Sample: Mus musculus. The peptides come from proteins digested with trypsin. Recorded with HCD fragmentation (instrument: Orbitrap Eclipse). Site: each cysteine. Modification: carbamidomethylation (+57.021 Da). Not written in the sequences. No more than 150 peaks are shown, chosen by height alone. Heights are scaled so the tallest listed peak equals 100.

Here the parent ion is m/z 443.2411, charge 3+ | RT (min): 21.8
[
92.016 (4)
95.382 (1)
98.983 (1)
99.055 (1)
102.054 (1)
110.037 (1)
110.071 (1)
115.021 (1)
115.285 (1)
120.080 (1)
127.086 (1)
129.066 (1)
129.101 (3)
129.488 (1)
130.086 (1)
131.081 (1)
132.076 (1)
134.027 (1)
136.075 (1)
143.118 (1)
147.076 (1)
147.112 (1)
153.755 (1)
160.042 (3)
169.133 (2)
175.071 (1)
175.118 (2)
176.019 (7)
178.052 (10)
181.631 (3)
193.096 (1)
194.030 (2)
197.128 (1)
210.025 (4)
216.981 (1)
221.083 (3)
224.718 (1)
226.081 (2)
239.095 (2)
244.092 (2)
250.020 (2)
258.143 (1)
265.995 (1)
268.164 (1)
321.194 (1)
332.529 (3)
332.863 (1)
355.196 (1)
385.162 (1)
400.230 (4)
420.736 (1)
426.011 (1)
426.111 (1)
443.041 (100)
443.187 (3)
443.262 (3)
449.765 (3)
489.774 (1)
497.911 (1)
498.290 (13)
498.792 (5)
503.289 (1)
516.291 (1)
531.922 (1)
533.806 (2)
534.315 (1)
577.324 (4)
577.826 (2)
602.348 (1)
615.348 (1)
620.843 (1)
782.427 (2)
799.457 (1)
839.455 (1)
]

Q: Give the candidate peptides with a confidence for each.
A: SSSAPVASPNVRR, 0.99

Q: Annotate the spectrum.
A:
498.290: y9++
498.792: y9++ isotope
577.324: y11++
400.230: y7++
449.765: y8++
577.826: y11++ isotope
782.427: y7-NH3
533.806: y10++
244.092: b3-H2O
175.118: y1
147.076: a2
620.843: y12++
268.164: int. APV
175.071: b2
489.774: y9-NH3++
799.457: y7
258.143: int. VAS
321.194: y5++
355.196: int. SAPV

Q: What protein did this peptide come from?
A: Pyruvate carboxylase, mitochondrial (Pc, Q05920), residues 19 to 31; number of other genes with the same peptide: 1.

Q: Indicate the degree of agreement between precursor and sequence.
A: Taking 443.2407 as the calculated m/z, the error equals +0.8 ppm.

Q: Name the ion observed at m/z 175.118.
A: Assignment for m/z 175.118: y1, i.e. the last residue (R), charge 1+.

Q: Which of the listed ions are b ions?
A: b2.